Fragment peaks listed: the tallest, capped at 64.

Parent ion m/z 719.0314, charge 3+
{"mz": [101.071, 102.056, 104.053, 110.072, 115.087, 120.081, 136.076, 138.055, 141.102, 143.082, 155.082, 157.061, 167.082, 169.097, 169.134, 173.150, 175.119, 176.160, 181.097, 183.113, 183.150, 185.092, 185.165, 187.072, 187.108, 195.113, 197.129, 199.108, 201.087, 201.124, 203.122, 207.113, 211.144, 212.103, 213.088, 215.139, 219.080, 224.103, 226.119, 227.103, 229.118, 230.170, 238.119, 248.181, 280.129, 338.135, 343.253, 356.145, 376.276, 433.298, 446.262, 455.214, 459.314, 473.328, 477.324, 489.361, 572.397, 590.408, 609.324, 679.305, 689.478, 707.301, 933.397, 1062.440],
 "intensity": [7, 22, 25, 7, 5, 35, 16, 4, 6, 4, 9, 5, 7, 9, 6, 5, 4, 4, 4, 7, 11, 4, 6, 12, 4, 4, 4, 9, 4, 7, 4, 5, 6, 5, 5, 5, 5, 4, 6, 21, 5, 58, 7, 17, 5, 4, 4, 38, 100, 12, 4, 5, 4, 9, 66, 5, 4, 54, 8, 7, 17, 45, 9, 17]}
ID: [+229.1629]-SFY[+79.9663]PEEVSSMVLTK[+229.1629] 0.70; [+229.1629]-S[+79.9663]FYPEEVSSMVLTK[+229.1629] 0.25
Same sequence; the site is what is uncertain.
Taxon: Homo sapiens
Annotated peaks (first sequence): 102.056: Imm-E; 104.053: Imm-M; 120.081: Imm-F; 136.076: Imm-Y; 169.097: internal VS-H2O; 187.108: internal VS; 197.129: internal LT-H2O; 199.108: internal PE-CO; 201.124: internal EV-CO; 215.139: internal LT; 219.080: internal SM; 227.103: internal PE; 229.118: internal EV; 230.170: whole tag; 338.135: internal PEE-H2O; 356.145: internal PEE; 376.276: y1; 446.262: b2-H2O; 455.214: internal PEEV; 459.314: y2-H2O; 477.324: y2; 572.397: y3-H2O; 590.408: y3; 679.305: a3; 689.478: y4; 707.301: b3; 933.397: b5; 1062.440: b6

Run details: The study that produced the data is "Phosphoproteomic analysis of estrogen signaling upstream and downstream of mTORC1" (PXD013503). The sample was obtained from Homo sapiens. MS instrument: Q Exactive.